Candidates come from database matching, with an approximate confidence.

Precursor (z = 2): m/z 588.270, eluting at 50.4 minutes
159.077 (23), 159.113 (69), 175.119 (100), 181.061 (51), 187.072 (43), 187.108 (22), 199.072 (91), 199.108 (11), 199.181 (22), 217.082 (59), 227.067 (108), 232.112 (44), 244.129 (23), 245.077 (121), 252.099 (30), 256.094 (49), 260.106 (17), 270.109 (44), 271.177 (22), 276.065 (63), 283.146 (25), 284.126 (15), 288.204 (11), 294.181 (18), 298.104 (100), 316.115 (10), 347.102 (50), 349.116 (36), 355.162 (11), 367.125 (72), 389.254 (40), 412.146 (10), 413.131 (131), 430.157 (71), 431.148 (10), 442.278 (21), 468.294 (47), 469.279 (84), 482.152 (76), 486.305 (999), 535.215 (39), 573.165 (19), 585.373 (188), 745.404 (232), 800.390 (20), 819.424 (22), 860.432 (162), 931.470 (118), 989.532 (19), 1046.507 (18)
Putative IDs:
1. EDADC[Carbamidomethyl]VPTLR (prob. 99%)
Elemental formula: C47H78N14O19S | Intensity explained: 76% | Bond coverage: 8 of 9 | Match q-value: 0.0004 | Measured neutral mass: 1174.525 Da | Residues whose order the peaks leave open: E1-D2
Peaks accounted for: 486.305 is y4+ | 745.404 is y6+ | 585.373 is y5+ | 860.432 is y7+ | 413.131 is b4-H2O+ | 245.077 is b2+ | 931.470 is y8+ | 227.067 is b2-H2O+ | 298.104 is b3-H2O+ | 175.119 is y1+ | 469.279 is y4-NH3+ | 276.065 is int DC[Carbamidomethyl] | 217.082 is a2+ | 347.102 is int ADC[Carbamidomethyl] | 468.294 is y4-H2O+ | 232.112 is int C[Carbamidomethyl]V-CO | 187.072 is int DA | 389.254 is y3+ | 159.077 is int DA-CO | 271.177 is y2-NH3+ | 573.165 is b5-H2O+ | 260.106 is int C[Carbamidomethyl]V | 288.204 is y2+ | 199.108 is int PT | 316.115 is b3+

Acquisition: The study asks how marine diatoms respond at the proteome level to scarce zinc and cobalt, and identifies two Zn/Co responsive proteins (ZCRP-A and ZCRP-B). In this dataset, Thalassiosira pseudonana cultures grown with added zinc (no cobalt) or with a range of added cobalt (no zinc) were analysed by label-free global proteomics. Cleavage enzyme: trypsin. Source instrument: Q Exactive.